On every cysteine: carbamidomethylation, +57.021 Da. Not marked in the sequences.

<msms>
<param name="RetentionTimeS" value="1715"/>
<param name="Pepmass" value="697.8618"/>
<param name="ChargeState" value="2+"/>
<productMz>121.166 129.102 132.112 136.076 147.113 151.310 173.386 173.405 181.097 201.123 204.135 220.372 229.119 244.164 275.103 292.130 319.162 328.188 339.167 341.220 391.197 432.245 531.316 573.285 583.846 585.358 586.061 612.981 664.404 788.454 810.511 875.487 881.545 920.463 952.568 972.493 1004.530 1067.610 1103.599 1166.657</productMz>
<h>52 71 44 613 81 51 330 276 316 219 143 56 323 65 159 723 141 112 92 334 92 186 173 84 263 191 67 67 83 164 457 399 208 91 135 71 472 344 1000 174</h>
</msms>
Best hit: YQVESGSIVIDGK, probability 99%
PTMs: none
Formula: C61H99N15O22
Precursor error: +0.1 ppm
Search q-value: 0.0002
Organism: Ferrimicrobium acidiphilum
Neutral mass: 1393.709 Da
Specificity: one end was not made by the enzyme
Residues whose order the peaks leave open: Y1-Q2, G6-I8
Annotated peaks: 129.102 y1-H2O; 136.076 Imm-Y; 147.113 y1; 201.123 internal SI; 204.135 y2; 229.119 internal VE; 275.103 b2-NH3; 292.130 b2; 319.162 y3; 328.188 internal VID; 391.197 b3; 432.245 y4; 531.316 y5; 788.454 y8; 875.487 y9; 1004.530 y10; 1103.599 y11

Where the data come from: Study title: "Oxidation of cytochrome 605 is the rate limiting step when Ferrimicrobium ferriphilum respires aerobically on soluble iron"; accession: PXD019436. The origin of the sample is Ferrimicrobium acidiphilum DSM 19497. The sample: run type: fraction series; strain: DSM 19497; material: cells; fraction: basic reverse phase fraction 06. The digestion used trypsin. Precursors were fragmented using HCD; instrument: Orbitrap Fusion.